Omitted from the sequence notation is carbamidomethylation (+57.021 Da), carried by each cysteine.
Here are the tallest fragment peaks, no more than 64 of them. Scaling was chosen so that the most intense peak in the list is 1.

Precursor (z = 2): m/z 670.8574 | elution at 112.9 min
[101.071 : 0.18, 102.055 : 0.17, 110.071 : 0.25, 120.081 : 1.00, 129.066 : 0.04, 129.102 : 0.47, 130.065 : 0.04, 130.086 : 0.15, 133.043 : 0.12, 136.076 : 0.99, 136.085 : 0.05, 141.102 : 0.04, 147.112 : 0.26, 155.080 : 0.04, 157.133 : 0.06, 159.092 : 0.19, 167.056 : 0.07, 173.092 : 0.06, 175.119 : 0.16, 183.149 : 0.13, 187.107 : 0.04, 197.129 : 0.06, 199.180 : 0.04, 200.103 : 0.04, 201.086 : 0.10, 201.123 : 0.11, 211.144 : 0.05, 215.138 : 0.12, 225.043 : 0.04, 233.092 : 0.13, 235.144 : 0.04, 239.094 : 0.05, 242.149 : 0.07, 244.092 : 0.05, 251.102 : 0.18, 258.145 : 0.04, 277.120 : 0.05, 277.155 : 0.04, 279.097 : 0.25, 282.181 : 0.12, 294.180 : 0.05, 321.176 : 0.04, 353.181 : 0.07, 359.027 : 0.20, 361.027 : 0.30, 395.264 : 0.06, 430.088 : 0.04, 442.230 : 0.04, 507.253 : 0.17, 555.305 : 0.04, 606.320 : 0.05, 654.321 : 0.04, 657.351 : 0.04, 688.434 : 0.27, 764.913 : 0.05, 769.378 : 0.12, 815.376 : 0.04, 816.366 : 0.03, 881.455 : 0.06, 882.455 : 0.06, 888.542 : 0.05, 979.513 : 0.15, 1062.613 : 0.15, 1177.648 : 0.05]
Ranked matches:
#1 YDSSSLPALLFK, probability 0.99
Molecular formula: C63H97N13O19
Monoisotopic mass: 1339.7024 Da
Share of listed intensity explained: 53%
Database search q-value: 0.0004
From protein: Centromere protein U (Cenpu, Q8C4M7)
Position in protein: 374-385
Observed mass: 1339.700 Da
Peak annotations: 120.081: F immonium | 129.102: y1-H2O | 130.086: y1-NH3 | 136.076: Y immonium | 147.112: y1 | 183.149: int(LP-CO) | 201.123: int(SL) | 211.144: int(LP) | 251.102: a2 | 277.155: y2-NH3 | 279.097: b2 | 282.181: int(LPA) | 294.180: y2 | 395.264: int(LPAL) | 688.434: y6 | 888.542: y8 | 1062.613: y10 | 1177.648: y11

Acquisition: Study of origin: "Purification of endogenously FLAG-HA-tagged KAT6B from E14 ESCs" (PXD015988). The sample was sourced from Mus musculus. Recorded for this sample: strain: E14 embryonic stem cells; material: nuclear extract; genotype: endogenous N-terminal FLAG-HA-tagged Kat6b; treatment: FLAG affinity purification, bait KAT6B; extract: anti-FLAG pull-down eluate, in-gel trypsin digest. The digestion used trypsin. Spectra were acquired by HCD fragmentation; the instrument was Orbitrap Fusion Lumos.